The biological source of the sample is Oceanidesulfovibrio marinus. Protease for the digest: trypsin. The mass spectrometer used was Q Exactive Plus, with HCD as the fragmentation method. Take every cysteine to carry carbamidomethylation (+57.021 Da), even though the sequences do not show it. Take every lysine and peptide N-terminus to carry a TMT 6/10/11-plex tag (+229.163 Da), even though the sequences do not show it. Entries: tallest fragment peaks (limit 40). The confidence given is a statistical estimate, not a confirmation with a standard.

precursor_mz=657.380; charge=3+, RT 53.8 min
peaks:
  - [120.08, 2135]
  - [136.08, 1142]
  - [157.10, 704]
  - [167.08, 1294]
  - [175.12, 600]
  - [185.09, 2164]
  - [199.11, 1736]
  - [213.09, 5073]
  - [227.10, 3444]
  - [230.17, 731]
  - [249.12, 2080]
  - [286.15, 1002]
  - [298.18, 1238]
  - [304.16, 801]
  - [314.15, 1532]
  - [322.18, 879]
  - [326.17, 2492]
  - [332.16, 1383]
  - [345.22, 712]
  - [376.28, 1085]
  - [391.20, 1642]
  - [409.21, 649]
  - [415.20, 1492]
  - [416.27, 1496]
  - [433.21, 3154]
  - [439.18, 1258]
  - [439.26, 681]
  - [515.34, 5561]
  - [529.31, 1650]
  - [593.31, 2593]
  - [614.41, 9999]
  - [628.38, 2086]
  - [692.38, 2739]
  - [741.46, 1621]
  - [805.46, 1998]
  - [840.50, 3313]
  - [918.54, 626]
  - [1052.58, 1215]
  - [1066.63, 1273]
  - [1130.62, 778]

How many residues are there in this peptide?
16 residues in total.

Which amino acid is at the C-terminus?
Arginine, R.

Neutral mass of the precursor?
Result 1969.118 Da; calc: (m/z − 1.00728) × 3.

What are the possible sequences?
SVVVPEPDILVTM(ox)LGR
Confidence in the match: firm

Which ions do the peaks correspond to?
- y1, 175.12
- internal PD-CO, 185.09
- internal PE-CO, 199.11
- internal PD, 213.09
- internal PE, 227.10
- tag ion, 230.17
- internal VPE, 326.17
- y3, 345.22
- b2, 416.27
- internal PEPD, 439.18
- internal PDIL, 439.26
- b3, 515.34
- y5-CH4SO, 529.31
- y5, 593.31
- b4, 614.41
- y6-CH4SO, 628.38
- y6, 692.38
- y7-CH4SO, 741.46
- y7, 805.46
- b6, 840.50
- y8, 918.54
- b8, 1052.58
- y10-CH4SO, 1066.63
- y10, 1130.62

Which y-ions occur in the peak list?
y1, y3, y5, y6, y7, y8 and y10.

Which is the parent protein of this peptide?
Trehalose 6-phosphate synthase (E8L03_05590, A0ABX6NCW7), residues 391 to 406 (shared; other genes: 1).

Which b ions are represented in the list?
b2, b3, b4, b6 and b8.

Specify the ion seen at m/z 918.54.
The ion y8 accounts for m/z 918.54: the last 8 residues (ILVTMLGR), charge 1+.